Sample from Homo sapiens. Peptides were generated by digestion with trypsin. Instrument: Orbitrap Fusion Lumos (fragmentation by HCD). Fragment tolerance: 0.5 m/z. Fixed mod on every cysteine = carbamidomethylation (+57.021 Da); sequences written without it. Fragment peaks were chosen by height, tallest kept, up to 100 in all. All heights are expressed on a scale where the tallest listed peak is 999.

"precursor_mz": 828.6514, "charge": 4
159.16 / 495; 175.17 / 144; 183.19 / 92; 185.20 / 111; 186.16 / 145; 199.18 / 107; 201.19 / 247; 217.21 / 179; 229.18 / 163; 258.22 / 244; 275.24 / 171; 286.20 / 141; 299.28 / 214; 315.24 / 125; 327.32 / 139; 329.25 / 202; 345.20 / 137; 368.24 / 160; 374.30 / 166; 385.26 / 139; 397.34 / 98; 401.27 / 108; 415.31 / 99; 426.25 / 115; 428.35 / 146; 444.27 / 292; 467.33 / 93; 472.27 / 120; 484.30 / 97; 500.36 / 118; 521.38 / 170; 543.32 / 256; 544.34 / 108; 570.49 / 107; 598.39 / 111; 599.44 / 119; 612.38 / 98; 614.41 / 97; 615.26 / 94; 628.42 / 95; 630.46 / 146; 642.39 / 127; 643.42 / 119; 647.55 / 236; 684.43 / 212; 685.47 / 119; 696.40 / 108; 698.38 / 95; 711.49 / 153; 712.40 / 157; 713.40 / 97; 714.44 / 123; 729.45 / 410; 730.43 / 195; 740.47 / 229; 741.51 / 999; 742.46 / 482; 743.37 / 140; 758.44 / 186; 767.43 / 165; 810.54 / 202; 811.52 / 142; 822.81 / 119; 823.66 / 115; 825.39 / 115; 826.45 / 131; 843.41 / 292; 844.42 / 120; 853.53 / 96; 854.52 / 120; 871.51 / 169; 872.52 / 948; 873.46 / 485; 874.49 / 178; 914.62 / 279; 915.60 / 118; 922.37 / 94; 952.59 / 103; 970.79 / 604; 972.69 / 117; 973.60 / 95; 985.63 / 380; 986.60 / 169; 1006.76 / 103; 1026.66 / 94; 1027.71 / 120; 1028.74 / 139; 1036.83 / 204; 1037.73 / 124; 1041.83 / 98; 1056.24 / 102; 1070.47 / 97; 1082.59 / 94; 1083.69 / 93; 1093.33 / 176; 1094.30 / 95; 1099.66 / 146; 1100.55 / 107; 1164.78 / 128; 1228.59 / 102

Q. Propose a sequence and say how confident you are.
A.
- EVWGTNALVEWQAPKDDGNSEIMGYFVQK (confidence 99%)

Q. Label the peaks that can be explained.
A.
159.16 → imm(W)
201.19 → a2
229.18 → b2
258.22 → y2-NH3
275.24 → y2
374.30 → y3
415.31 → b3
472.27 → b4
521.38 → y4
684.43 → y5
685.47 → y5 isotope
740.47 → b7-H2O
741.51 → y6
742.46 → y6 isotope
758.44 → b7
853.53 → b8-H2O
854.52 → b8-NH3 or y7-H2O
871.51 → b8
872.52 → y7
873.46 → y7 isotope
914.62 → y16(2+)
952.59 → b9-H2O
970.79 → b17(2+)
985.63 → y8
986.60 → y8 isotope
1056.24 → b19(2+)
1082.59 → b10-NH3
1099.66 → b10 or b20(2+)

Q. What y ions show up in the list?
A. y2, y3, y4, y5, y6, y7, y8 and y16.

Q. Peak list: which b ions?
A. b2, b3, b4, b7, b8, b17 and b19.

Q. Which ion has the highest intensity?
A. The signal at m/z 741.51 is annotated y6: the last 6 residues (GYFVQK), charge 1+.

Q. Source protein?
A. Myosin-binding protein C, fast-type (MYBPC2, Q14324), residues 943 to 971.